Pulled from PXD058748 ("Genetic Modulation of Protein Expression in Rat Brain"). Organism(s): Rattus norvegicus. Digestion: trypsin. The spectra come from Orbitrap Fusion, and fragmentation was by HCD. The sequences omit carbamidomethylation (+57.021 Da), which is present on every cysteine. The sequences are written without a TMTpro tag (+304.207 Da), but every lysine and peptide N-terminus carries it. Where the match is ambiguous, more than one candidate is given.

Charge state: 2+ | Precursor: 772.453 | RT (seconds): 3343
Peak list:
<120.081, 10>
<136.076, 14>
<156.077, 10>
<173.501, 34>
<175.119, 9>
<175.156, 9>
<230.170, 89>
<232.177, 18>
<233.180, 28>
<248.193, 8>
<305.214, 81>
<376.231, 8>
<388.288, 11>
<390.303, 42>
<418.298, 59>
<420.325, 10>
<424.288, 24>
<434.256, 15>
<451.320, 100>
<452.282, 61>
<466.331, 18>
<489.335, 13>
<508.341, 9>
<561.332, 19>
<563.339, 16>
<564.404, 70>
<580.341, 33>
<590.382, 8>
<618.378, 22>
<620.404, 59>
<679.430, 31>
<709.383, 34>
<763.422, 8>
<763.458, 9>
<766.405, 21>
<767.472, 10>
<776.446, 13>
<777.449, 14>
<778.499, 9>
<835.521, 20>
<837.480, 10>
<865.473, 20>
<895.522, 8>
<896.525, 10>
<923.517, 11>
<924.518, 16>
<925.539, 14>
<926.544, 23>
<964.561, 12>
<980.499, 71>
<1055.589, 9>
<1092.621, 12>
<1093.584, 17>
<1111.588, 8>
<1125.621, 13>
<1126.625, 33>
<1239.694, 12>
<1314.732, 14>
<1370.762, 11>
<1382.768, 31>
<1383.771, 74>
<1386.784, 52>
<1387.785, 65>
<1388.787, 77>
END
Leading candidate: FQEGVDIK
Match confidence: 0.99
Modified residues: only the fixed ones
Molecular formula: C58[13C]14H116N12[15N]4O20
Matched intensity: 37%
Backbone bonds with an ion: 7 of 7
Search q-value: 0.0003
Stretches of unproven order: none
Marked peaks: y1+ (451.320); tag ion (305.214); b6+ (980.499); y2+ (564.404); b1+ (452.282); b3+ (709.383); b2+ (580.341); y3+ (679.430); a1+ (424.288); b4+ (766.405); y5+ (835.521); b5+ (865.473); b7+ (1093.584); y7+ (1092.621); y6+ (964.561); a5+ (837.480); Imm-F (120.081); y4+ (778.499)